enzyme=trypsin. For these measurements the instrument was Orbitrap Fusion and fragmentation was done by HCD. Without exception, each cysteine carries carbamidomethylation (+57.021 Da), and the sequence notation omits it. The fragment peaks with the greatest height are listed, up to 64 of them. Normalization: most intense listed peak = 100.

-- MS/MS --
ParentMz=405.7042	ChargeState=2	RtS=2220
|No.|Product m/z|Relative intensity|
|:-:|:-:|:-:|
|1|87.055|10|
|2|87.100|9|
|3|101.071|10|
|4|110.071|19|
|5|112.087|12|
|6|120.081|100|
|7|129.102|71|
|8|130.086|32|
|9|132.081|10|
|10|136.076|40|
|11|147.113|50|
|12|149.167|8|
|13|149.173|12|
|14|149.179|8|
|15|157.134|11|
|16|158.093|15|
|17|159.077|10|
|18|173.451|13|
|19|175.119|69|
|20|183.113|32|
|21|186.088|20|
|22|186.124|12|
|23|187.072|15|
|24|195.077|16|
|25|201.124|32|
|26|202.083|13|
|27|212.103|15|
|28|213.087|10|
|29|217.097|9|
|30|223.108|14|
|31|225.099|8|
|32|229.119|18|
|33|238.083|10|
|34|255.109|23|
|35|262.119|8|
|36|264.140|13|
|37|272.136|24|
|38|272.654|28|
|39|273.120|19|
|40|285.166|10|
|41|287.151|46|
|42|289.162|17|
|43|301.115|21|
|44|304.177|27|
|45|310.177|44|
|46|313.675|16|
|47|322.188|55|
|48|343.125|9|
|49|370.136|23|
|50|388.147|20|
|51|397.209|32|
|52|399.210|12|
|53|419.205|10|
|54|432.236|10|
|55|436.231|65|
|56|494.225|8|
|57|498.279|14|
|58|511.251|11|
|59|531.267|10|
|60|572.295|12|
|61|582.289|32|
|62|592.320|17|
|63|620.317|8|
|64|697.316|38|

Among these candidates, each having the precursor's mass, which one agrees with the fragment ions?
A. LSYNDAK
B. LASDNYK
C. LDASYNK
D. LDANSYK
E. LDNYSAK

D

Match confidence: confident
Annotated peaks: 87.055: imm(N), 129.102: y1-H2O, 130.086: y1-NH3, 136.076: imm(Y), 147.113: y1, 201.124: a2, 229.119: b2, 255.109: internal-ANS-H2O, 273.120: internal-ANS, 301.115: internal-DAN, 310.177: y2, 388.147: internal-DANS, 397.209: y3, 494.225: y4-NH3, 511.251: y4, 582.289: y5, 697.316: y6
Likely also present: RAGYTAVVSHR, charge 3, m/z 406.22; its peaks: 175.119: y1, 285.166: b3, 399.210: y3, 498.279: y4, 620.317: b6